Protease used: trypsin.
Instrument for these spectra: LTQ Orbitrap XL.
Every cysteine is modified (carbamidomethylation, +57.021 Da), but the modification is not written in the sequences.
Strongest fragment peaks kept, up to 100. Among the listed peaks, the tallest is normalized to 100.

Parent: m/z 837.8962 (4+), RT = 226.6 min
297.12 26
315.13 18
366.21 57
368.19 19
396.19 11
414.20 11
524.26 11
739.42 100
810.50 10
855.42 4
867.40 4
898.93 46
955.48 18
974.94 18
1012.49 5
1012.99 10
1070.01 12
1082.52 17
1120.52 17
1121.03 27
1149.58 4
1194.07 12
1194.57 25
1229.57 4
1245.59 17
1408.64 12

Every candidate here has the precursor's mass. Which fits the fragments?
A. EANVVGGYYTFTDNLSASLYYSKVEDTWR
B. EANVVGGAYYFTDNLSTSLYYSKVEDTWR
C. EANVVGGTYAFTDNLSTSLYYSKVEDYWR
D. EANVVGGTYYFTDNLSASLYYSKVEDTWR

Choice C, EANVVGGTYAFTDNLSTSLYYSKVEDYWR. Matching b and y ions: 2 for A, 2 for B, 15 for C and 3 for D.

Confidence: 99%
Interpreted peaks: 898.93: y14^2 | 1121.03: y18^2 M+1 | 297.12: b3-H2O | 1194.57: y19^2 M+1 | 315.13: b3 | 955.48: y15^2 | 1120.52: y18^2 | 1082.52: y8 | 1245.59: y9 | 1194.07: y19^2 | 1408.64: y10 | 1070.01: y17^2 | 524.26: y3 | 414.20: b4 | 396.19: b4-H2O | 1012.99: y16^2 M+1 | 1012.49: y16^2 | 1229.57: y20^2 | 867.40: y6 | 855.42: y13^2